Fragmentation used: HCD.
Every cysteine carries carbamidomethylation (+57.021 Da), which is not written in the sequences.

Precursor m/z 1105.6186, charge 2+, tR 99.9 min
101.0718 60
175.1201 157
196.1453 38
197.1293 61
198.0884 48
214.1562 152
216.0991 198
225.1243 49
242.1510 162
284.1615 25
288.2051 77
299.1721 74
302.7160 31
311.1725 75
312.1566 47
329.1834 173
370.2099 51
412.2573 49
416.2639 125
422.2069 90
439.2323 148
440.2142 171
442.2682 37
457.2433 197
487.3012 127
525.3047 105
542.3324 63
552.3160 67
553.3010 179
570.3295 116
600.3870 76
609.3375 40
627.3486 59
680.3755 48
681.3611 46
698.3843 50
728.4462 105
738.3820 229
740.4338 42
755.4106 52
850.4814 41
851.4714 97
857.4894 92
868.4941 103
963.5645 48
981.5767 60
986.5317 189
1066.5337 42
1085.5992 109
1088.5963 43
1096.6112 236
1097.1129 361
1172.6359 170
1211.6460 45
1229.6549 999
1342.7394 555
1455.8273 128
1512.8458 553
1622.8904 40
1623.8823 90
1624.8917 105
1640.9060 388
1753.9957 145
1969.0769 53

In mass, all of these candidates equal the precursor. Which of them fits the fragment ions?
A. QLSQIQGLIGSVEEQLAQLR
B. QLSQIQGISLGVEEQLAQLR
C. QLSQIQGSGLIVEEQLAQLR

Option A.

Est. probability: 99%
Ion assignments: 101.0718 a1, 175.1201 y1, 198.0884 internal SQ-H2O, 214.1562 a2, 216.0991 internal SQ, 225.1243 b2-NH3, 242.1510 b2, 288.2051 y2, 299.1721 internal IQG, 311.1725 b3-H2O, 312.1566 b3-NH3, 329.1834 b3, 370.2099 internal QIQ, 412.2573 internal IQGL, 416.2639 y3, 439.2323 b4-H2O, 440.2142 b4-NH3, 442.2682 internal LSQI, 457.2433 b4, 487.3012 y4, 542.3324 a5, 552.3160 b5-H2O, 553.3010 b5-NH3, 570.3295 b5, 600.3870 y5, 680.3755 b6-H2O, 681.3611 b6-NH3, 698.3843 b6, 728.4462 y6, 738.3820 b7-NH3, 755.4106 b7, 850.4814 b8-H2O, 851.4714 b8-NH3, 857.4894 y7, 868.4941 b8, 963.5645 b9-H2O, 981.5767 b9, 986.5317 y8, 1085.5992 y9, 1096.6112 precursor-H2O^2+, 1097.1129 precursor-NH3^2+, 1172.6359 y10, 1211.6460 y11-H2O, 1229.6549 y11, 1342.7394 y12, 1455.8273 y13, 1512.8458 y14, 1622.8904 y15-H2O, 1623.8823 y15-NH3, 1624.8917 y15-NH3 isotope, 1640.9060 y15, 1753.9957 y16, 1969.0769 y18